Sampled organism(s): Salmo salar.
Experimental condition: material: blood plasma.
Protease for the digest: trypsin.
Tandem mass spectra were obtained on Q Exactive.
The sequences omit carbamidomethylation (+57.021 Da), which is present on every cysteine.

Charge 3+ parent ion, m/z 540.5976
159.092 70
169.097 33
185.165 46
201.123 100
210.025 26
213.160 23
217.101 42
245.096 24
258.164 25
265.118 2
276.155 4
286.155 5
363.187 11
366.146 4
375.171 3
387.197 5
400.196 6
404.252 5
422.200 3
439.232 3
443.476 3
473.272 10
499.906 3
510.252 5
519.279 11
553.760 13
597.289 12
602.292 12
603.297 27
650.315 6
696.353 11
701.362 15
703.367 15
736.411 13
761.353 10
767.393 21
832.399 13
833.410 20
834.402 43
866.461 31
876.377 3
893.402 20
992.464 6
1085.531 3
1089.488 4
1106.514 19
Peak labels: 276.16 -> y2; 404.25 -> y3; 519.28 -> y4; 650.32 -> y5; 893.40 -> y7; 992.46 -> y8; 1106.51 -> y9; 553.76 -> y9^2; 603.30 -> y10^2; 761.35 -> y6-NH3; 876.38 -> y7-NH3; 1089.49 -> y9-NH3; 201.12 -> a2; 387.20 -> a3; 375.17 -> MDK internal; 400.20 -> WVN internal; 159.09 -> imm. W
Sequence: DLWVNVDQMDKEK (0.99)
Modifications: none
Calculated mass: 1618.7661 Da
Mass error: +3.0 ppm
Intensity explained: 39%
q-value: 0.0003
Neutral mass: 1618.771 Da
Order taken from the database: D1-W3, D7-Q8, E12-K13